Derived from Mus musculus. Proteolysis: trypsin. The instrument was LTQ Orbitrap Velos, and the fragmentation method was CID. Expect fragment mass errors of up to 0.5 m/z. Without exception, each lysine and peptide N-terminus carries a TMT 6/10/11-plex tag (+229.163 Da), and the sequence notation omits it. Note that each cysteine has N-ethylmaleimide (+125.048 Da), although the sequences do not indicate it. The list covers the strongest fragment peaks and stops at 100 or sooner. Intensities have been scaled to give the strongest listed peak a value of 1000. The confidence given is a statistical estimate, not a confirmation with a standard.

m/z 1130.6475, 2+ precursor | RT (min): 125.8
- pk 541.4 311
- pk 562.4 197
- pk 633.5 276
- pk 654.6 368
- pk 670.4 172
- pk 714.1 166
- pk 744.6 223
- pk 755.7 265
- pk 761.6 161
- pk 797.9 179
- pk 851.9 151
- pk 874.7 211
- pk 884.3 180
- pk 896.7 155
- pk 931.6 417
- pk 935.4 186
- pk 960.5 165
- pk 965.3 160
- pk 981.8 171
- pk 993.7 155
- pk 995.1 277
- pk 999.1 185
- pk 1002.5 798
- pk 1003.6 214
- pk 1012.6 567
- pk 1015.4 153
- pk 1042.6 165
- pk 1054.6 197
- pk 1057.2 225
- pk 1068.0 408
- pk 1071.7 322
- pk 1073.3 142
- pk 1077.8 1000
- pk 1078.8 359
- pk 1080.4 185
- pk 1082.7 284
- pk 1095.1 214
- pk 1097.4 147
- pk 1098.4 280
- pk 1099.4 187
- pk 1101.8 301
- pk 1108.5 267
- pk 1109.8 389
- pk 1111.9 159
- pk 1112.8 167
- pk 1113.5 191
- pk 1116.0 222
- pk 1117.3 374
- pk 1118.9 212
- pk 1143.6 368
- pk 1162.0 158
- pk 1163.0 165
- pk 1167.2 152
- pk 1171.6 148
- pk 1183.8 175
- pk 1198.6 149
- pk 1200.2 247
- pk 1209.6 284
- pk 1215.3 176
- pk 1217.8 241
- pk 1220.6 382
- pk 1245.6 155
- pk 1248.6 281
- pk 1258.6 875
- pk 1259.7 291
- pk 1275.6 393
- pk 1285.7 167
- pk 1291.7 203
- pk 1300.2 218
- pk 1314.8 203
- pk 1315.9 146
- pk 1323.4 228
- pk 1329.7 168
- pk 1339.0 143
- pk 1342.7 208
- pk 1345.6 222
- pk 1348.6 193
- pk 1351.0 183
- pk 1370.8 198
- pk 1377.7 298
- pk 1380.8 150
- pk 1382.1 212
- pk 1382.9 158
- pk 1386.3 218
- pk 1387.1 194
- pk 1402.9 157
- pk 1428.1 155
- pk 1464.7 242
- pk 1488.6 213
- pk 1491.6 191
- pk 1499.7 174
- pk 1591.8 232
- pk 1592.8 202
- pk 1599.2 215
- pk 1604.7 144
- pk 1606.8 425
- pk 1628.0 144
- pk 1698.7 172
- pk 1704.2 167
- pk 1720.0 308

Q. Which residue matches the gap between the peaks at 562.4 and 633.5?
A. Spacing 71.1 -> alanine (A), residue mass 71.0.

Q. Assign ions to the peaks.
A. b_3 541.4, y_2 562.4, y_3 633.5, b_4 654.6, y_6 931.6, y_7 1002.5, y_7 13C 1003.6, b_7 1012.6, b_8 1143.6, y_9 1248.6, b_9 1258.6, b_9 13C 1259.7, b_10 1329.7, y_10 1377.7, b_12 1499.7, y_12 1606.8, b_13 1628.0, y_13 1720.0

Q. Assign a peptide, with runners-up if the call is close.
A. VVLLTQEMDAGIQAWK - high

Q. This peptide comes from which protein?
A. Large ribosomal subunit protein mL52 (Mrpl52, Q9D0Y8), residues 76 to 91.

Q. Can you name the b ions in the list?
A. b3, b4, b7, b8, b9, b10, b12 and b13.